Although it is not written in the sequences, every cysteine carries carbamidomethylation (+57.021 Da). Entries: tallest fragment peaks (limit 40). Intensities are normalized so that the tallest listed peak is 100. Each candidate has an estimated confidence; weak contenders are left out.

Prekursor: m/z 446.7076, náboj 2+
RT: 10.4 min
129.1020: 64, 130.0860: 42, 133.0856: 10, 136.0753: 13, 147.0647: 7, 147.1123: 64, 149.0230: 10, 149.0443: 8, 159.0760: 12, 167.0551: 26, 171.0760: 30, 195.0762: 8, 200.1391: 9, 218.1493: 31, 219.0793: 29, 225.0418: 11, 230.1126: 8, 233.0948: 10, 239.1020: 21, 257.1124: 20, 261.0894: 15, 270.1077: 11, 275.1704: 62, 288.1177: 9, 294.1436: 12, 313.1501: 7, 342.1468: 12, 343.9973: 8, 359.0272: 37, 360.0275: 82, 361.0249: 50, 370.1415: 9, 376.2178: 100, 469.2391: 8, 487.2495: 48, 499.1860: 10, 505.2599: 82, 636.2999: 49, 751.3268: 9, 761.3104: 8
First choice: [+27.9949]-LDMETGAK, 0.90
Elemental formula: C36H61N9O15S
Precursor error: -0.2 ppm
Matched intensity: 65%
Bonds covered: 7 of 7
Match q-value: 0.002
Measured neutral mass: 891.401 Da
Peak annotations: y4+ 376.2178, y5+ 505.2599, y1-H2O+ 129.1020, y1+ 147.1123, y3+ 275.1704, y6+ 636.2999, y5-H2O+ 487.2495, y1-NH3+ 130.0860, y2+ 218.1493, b2-H2O+ 239.1020, b2+ 257.1124, int. ME 261.0894, int. TG 159.0760, int. ETG-H2O 270.1077, int. ME-CO 233.0948, b4-H2O+ 499.1860, y7+ 751.3268, int. ETG 288.1177, y2-H2O+ 200.1391, b3-H2O+ 370.1415, int. TGA 230.1126

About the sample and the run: This sample is of Arabidopsis thaliana origin. Conditions of this sample: material: recombinant GST-RCD1 protein; treatment: in vitro kinase assay with GST-PPK2; extract: TiO2 phosphopeptide enrichment. Protein digestion was performed with trypsin. Spectra were acquired by HCD fragmentation; the instrument was Q Exactive HF.